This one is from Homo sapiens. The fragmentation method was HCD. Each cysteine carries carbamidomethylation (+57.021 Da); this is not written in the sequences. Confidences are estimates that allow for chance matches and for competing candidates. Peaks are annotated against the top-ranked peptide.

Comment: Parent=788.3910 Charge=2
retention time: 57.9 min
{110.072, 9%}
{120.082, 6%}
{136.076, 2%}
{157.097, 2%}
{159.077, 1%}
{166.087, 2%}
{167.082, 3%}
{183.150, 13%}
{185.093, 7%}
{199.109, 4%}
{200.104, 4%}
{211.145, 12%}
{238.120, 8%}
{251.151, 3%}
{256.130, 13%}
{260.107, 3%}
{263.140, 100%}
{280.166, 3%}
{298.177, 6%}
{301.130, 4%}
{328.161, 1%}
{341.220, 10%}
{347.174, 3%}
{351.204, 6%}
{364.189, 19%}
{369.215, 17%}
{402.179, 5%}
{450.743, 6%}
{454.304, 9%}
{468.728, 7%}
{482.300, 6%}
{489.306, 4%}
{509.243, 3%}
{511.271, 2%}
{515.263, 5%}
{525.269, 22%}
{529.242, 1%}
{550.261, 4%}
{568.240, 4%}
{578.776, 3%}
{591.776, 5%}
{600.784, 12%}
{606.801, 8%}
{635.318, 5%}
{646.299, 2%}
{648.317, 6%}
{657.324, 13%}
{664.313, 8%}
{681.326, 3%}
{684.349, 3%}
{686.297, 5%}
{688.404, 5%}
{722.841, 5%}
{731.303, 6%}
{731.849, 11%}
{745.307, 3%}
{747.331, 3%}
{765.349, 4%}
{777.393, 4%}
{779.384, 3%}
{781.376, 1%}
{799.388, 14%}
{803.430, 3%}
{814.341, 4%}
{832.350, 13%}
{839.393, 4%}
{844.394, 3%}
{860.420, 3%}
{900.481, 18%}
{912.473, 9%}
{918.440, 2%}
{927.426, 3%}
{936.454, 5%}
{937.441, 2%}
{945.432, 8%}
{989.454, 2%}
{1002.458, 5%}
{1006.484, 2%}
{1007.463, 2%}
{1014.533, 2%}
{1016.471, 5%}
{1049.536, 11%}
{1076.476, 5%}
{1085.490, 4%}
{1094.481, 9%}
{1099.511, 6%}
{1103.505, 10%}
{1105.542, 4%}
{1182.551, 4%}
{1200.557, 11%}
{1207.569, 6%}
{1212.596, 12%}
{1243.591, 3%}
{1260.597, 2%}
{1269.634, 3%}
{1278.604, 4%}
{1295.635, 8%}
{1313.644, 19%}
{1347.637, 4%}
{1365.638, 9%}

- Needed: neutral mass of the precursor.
  It is 1574.767 Da, since (m/z − 1.00728) × 2 gives that value.

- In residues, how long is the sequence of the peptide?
  Residues: 14.

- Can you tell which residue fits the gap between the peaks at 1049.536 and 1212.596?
  A difference of 163.060 is observed; it matches tyrosine (Y), residue mass 163.063.

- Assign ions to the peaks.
  166.087 (y_1), 263.140 (y_2), 364.189 (y_3), 664.313 (y_5), 777.393 (y_6), 1094.481 (y_9), 1207.569 (y_10), 1278.604 (y_11), 1365.638 (y_12), 731.849 (y_13++), 211.145 (b_2), 298.177 (b_3), 369.215 (b_4), 482.300 (b_5), 799.388 (b_8), 912.473 (b_9), 1049.536 (b_10), 525.269 (b_10++), 1212.596 (b_11), 606.801 (b_11++), 1313.644 (b_12), 657.324 (b_12++), 509.243 (y_4-H2O), 646.299 (y_5-H2O), 1076.476 (y_9-H2O), 1260.597 (y_11-H2O), 1347.637 (y_12-H2O), 722.841 (y_13-H2O++), 280.166 (b_3-H2O), 351.204 (b_4-H2O), 781.376 (b_8-H2O), 1295.635 (b_12-H2O), 648.317 (b_12-H2O++), 183.150 (a_2), 341.220 (a_4), 454.304 (a_5), 779.384 (p-H2O++), 157.097 (internal PS-CO), 159.077 (internal SA), 167.082 (internal PS-H2O), 185.093 (internal PS), 199.109 (internal TP), 238.120 (internal PSA-H2O), 251.151 (internal IH), 256.130 (internal PSA), 301.130 (internal HY), 402.179 (internal HYT), 515.263 (internal IHYT), 529.242 (internal DIHY), 110.072 (imm(H)), 120.082 (imm(F)), 136.076 (imm(Y))

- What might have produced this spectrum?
  LPSALSDDIHYTPF, very strong

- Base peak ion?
  That's y_2 at m/z 263.140, in other words the last 2 residues (PF), charge 1+.

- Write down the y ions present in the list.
  y1, y2, y3, y5, y6, y9, y10, y11, y12 and y13.

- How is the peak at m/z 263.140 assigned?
  m/z 263.140 is assigned as y_2, that is, the last 2 residues (PF), charge 1+.

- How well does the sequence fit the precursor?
  m/z calculated: 788.3881. Resulting error: +3.7 ppm.